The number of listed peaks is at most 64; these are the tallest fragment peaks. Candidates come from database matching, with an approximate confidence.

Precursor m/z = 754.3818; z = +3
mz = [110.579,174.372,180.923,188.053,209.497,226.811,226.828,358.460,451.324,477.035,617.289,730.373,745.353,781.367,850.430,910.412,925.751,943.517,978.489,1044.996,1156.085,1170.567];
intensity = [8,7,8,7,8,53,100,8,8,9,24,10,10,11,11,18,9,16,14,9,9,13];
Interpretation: (+304.21)-M(+15.99)EAEELFLTFLPSEER - 90%
Mods: a TMTpro tag on the N-terminus and oxidation on M1
Formula: C95[13C]7H158N20[15N]2O33S
Matched intensity: 24%
Bonds covered: 6 of 15
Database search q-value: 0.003
Species: Bdellovibrio bacteriovorus
Ion assignments: y5 617.289; y6 730.373; b4 781.367; b5 910.412; y8 978.489; b7 1170.567

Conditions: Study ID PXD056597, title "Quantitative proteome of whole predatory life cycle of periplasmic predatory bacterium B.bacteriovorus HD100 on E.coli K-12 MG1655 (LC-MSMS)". The sample was taken from Bdellovibrio bacteriovorus HD100. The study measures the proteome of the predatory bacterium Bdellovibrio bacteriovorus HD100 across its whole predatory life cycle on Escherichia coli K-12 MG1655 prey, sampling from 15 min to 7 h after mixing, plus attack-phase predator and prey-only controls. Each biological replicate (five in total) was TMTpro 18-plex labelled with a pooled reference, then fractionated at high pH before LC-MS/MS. Recorded for this sample: strain: HD100 and K-12 MG1655; material: cell pellet; genotype: wild type; medium: Ca/HEPES buffer. The peptides result from digestion with trypsin. Instrument used: Orbitrap Fusion Lumos.